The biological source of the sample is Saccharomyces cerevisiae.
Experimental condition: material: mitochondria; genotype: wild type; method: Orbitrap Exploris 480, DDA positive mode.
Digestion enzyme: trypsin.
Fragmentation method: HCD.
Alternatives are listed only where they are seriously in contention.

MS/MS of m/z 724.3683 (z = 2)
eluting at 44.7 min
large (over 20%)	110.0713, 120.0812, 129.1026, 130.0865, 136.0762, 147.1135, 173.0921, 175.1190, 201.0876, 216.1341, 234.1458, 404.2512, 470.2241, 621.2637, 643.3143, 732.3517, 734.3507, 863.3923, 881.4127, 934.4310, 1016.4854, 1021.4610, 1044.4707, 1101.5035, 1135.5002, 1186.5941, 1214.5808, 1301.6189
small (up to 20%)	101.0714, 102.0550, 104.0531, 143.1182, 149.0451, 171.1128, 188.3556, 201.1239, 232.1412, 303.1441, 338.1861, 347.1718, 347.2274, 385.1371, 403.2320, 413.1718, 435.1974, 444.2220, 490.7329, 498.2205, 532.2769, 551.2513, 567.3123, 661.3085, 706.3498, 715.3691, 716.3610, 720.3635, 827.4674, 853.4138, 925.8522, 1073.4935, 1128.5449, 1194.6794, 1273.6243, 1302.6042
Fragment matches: Imm-E (102.0550), Imm-F (120.0812), y1-H2O (129.1026), y1-NH3 (130.0865), Imm-Y (136.0762), internal GL-CO (143.1182), y1 (147.1135), internal GL (171.1128), internal LS (201.1239), y2-H2O (216.1341), y2 (234.1458), b2-NH3 (303.1441), y3 (347.2274), y4 (404.2512), b3 (435.1974), b9++ (551.2513), y5 (567.3123), b5 (621.2637), a6 (706.3498), parent-H2O++ (715.3691), b6 (734.3507), y7 (827.4674), b7-H2O (863.3923), b7 (881.4127), a8 (1016.4854), b8 (1044.4707), b9 (1101.5035), y10 (1128.5449), a10 (1186.5941), b10 (1214.5808), a11 (1273.6243), b11 (1301.6189)
Putative IDs:
  YRDGELFYGLSK, confident
Mods: none
Formula: C67H98N16O20
Theoretical neutral mass: 1446.7143 Da
Error: +5.3 ppm
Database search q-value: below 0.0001
Protein match: Large ribosomal subunit protein mL41 (MRPL27, P36526)
Position in protein: 24-35
Species: Saccharomyces cerevisiae
Precursor neutral mass: 1446.722 Da
Order taken from the database: Y1-R2, G4-E5